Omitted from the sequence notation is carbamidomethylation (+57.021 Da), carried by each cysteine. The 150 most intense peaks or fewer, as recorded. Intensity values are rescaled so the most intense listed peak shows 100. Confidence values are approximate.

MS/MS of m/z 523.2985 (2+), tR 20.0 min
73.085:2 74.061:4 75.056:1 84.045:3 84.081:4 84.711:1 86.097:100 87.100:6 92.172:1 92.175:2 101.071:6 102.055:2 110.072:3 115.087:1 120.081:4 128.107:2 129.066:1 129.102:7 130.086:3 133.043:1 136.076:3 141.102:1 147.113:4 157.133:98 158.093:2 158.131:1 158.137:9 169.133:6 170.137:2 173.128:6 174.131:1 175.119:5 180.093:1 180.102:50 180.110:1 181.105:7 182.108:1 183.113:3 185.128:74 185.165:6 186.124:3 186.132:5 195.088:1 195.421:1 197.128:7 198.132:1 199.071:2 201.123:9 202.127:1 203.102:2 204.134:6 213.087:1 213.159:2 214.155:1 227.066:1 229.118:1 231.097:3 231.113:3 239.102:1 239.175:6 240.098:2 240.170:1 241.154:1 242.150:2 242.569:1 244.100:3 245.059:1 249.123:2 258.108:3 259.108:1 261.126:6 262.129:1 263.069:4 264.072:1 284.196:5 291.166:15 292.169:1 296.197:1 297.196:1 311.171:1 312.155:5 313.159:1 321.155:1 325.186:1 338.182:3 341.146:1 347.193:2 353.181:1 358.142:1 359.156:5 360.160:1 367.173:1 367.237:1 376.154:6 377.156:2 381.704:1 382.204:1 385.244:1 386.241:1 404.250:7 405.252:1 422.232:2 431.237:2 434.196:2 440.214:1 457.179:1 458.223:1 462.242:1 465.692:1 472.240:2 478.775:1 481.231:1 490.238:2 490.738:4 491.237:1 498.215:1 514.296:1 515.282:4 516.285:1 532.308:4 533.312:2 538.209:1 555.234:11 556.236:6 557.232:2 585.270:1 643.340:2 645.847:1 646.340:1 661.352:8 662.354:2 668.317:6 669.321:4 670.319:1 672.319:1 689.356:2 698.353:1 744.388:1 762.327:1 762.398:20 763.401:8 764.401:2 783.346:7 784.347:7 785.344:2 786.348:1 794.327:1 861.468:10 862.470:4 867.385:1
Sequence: ALVTEQLSGK
Confidence in the match: very high
Also possible: n/a
PTMs: none | Monoisotopic mass: 1044.5815 Da | Matched intensity: 68% | Backbone bonds with an ion: 8 of 9 | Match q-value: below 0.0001 | From protein: Phosphoenolpyruvate carboxykinase (ATP) (pckA, B6EGP7) | Location: 107-116 | Measured neutral mass: 1044.582 Da
Assigned peaks:
m/z 74.061: immonium T
m/z 84.045: immonium E-H2O
m/z 84.081: immonium K-NH3
m/z 86.097: immonium L/I
m/z 87.100: immonium L/I isotope
m/z 101.071: immonium Q
m/z 102.055: immonium E
m/z 129.102: y1-H2O
m/z 130.086: y1-NH3
m/z 147.113: y1
m/z 157.133: a2
m/z 158.137: a2 isotope
m/z 173.128: VT-CO internal
m/z 174.131: VT-CO internal isotope
m/z 183.113: VT-H2O internal
m/z 185.128: b2
m/z 185.165: LV-CO internal
m/z 186.124: y2-H2O
m/z 186.132: b2 isotope
m/z 201.123: VT internal
m/z 202.127: VT internal isotope
m/z 203.102: TE-CO internal
m/z 204.134: y2
m/z 213.087: TE-H2O internal
m/z 213.159: LV internal
m/z 214.155: QL-CO internal
m/z 231.097: TE internal
m/z 240.098: EQ-H2O internal
m/z 242.150: QL internal
m/z 258.108: EQ internal
m/z 284.196: b3
m/z 291.166: y3
m/z 292.169: y3 isotope
m/z 341.146: TEQ-H2O internal
m/z 359.156: TEQ internal
m/z 360.160: TEQ internal isotope
m/z 367.237: b4-H2O
m/z 381.704: y7++
m/z 385.244: b4
m/z 386.241: y4-H2O
m/z 404.250: y4
m/z 405.252: y4 isotope
m/z 422.232: y8-H2O++
m/z 431.237: y8++
m/z 458.223: VTEQ internal
m/z 472.240: TEQL internal
m/z 478.775: y9-H2O++
m/z 515.282: y5-NH3
m/z 516.285: y5-NH3 isotope
m/z 532.308: y5
m/z 533.312: y5 isotope
m/z 643.340: y6-H2O
m/z 661.352: y6
m/z 662.354: y6 isotope
m/z 744.388: y7-H2O
m/z 762.398: y7
m/z 763.401: y7 isotope
m/z 764.401: y7 2nd isotope
m/z 861.468: y8
m/z 862.470: y8 isotope
Apparently also in the isolation window: LM(ox)DLGCYR, 2+, precursor 522.24. Ions: y1 175.119, b2 261.126, y2 338.182, b3 376.154, y3 498.215, y4 555.234, y5 668.317, y6 783.346

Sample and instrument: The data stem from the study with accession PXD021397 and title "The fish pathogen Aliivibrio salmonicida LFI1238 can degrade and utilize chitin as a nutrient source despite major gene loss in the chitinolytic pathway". The sample derives from Aliivibrio salmonicida LFI1238. Experimental condition: strain: LFI1238; medium: minimal medium with 1% beta-chitin as sole carbon source; time: mid-exponential phase. The peptides come from proteins digested with trypsin. The fragmentation method was HCD, and the measurements were made on Q Exactive.